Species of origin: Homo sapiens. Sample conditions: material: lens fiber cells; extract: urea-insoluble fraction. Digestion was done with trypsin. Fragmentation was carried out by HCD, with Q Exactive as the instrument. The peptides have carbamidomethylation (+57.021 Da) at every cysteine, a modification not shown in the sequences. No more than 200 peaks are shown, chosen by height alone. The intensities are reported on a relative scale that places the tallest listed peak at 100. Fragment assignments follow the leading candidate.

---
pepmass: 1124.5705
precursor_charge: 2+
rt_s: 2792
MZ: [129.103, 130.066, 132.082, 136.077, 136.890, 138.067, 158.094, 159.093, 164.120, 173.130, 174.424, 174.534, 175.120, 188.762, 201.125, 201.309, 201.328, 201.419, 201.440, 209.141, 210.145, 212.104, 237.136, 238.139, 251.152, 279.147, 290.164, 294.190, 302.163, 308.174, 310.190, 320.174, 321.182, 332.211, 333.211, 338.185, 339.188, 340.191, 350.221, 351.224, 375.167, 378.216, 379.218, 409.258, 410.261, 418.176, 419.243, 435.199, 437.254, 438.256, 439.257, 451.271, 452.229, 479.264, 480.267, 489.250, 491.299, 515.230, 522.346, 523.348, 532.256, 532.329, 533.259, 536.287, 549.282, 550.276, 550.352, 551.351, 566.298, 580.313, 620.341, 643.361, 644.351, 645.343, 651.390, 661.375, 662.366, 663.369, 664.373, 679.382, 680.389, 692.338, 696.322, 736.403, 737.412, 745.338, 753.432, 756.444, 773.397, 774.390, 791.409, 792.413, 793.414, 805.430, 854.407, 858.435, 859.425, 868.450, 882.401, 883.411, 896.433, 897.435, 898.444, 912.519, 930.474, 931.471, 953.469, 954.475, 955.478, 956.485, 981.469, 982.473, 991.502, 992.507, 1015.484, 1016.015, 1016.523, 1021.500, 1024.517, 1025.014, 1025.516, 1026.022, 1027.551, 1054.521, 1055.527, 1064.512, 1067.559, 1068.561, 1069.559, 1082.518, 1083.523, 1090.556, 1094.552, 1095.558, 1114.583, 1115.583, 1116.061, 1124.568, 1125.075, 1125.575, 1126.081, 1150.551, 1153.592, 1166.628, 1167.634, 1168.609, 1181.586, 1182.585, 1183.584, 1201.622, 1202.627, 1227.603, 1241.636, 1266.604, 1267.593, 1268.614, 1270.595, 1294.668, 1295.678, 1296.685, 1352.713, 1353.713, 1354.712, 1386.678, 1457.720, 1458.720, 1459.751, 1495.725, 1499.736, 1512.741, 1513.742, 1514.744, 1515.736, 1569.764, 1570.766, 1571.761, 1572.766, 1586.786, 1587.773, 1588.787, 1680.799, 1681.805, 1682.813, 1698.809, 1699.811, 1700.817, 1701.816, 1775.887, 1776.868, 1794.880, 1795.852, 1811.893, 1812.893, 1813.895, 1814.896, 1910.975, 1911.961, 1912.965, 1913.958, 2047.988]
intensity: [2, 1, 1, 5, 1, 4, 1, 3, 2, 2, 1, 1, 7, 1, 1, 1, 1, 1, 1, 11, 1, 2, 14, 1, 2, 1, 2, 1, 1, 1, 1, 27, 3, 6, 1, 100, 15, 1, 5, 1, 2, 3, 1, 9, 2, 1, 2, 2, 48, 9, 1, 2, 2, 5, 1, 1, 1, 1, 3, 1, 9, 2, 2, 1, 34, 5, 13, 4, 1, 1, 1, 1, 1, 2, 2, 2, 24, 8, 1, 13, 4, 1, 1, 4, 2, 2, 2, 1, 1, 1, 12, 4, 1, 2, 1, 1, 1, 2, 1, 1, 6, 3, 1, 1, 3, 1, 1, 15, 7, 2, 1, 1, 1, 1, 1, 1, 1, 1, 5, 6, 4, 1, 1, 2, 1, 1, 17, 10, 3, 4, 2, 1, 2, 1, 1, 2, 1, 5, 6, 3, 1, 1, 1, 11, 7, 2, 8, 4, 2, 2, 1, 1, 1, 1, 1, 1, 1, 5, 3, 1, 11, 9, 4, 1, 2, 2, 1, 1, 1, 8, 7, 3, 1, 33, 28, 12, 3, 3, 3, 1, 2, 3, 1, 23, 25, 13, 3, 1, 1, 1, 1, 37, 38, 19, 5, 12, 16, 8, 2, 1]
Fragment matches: 175.120 = y1 +R; 452.229 = y3 +NY; 549.282 = y4 +P; 662.366 = y5 +L; 791.409 = y6 +E; 954.475 = y7 +Y; 1067.559 = y8 +L; 1166.628 = y9 +V; 1352.713 = y10 +W; 1512.741 = y11 +C; 1569.764 = y12 +G; 1698.809 = y13 +E; 1811.893 = y14 +L; 1024.517 = y16++ +HV; 201.125 = b2 +SL; 338.185 = b3 +H; 437.254 = b4 +V; 679.382 = b6 +LE; 736.403 = b7 +G; 896.433 = b8 +C; 1082.518 = b9 +W; 1181.586 = b10 +V; 1294.668 = b11 +L; 1586.786 = b13 +YE; 1910.975 = b16 +LPN; 158.094 = y1-NH3; 435.199 = y3-NH3; 532.256 = y4-NH3; 645.343 = y5-NH3; 773.397 = y6-H2O; 774.390 = y6-NH3; 1495.725 = y11-NH3; 1680.799 = y13-H2O; 1794.880 = y14-NH3; 320.174 = b3-H2O; 419.243 = b4-H2O; 532.329 = b5-H2O; 661.375 = b6-H2O; 1064.512 = b9-H2O; 173.130 = a2; 310.190 = a3; 409.258 = a4; 651.390 = a6; 1054.521 = a9; 1153.592 = a10; 1116.061 = prec-NH3++; 1124.568 = prec++; 209.141 = internal-HV-CO; 212.104 = internal-PN; 237.136 = internal-HV; 251.152 = internal-LH; 340.191 = internal-ELP; 350.221 = internal-LHV; 375.167 = internal-PNY; 479.264 = internal-HVLE; 136.077 = Imm-Y; 159.093 = Imm-W; 210.145 = internal-HV-CO 13C; 238.139 = internal-HV 13C; 339.188 = b3 13C; 351.224 = internal-LHV 13C; 410.261 = a4 13C; 438.256 = b4 13C; 439.257 = b4 13C2; 480.267 = internal-HVLE 13C; 533.259 = y4-NH3 13C; 663.369 = y5 13C; 664.373 = y5 13C2; 680.389 = b6 13C; 737.412 = b7 13C; 792.413 = y6 13C; 793.414 = y6 13C2; 897.435 = b8 13C; 898.444 = b8 13C2; 955.478 = y7 13C; 956.485 = y7 13C2; 1025.014 = y16++ 13C; 1025.516 = y16++ 13C2; 1026.022 = y16++ 13C3; 1055.527 = a9 13C; 1068.561 = y8 13C; 1069.559 = y8 13C2; 1083.523 = b9 13C; 1125.075 = prec++ 13C; 1125.575 = prec++ 13C2; 1126.081 = prec++ 13C3; 1167.634 = y9 13C; 1182.585 = b10 13C; 1183.584 = b10 13C2; 1295.678 = b11 13C; 1296.685 = b11 13C2; 1353.713 = y10 13C; 1354.712 = y10 13C2; 1513.742 = y11 13C; 1514.744 = y11 13C2; 1515.736 = y11 13C3; 1570.766 = y12 13C; 1571.761 = y12 13C2; 1572.766 = y12 13C3; 1681.805 = y13-H2O 13C; 1682.813 = y13-H2O 13C2; 1699.811 = y13 13C; 1700.817 = y13 13C2; 1701.816 = y13 13C3; 1812.893 = y14 13C; 1813.895 = y14 13C2; 1814.896 = y14 13C3
ID: SLHVLEGCWVLYELPNYR
How sure: 0.99
Also possible: none in contention
Chemical formula: C104H154N26O28S | Monoisotopic mass: 2247.1147 Da | Precursor error: +5.2 ppm | Intensity explained: 84% | Protein match: Gamma-crystallin C (CRYGC, P07315) | Residues: 123-140 | Species: Homo sapiens | Neutral mass: 2247.126 Da | Stretches of unproven order: S1-L2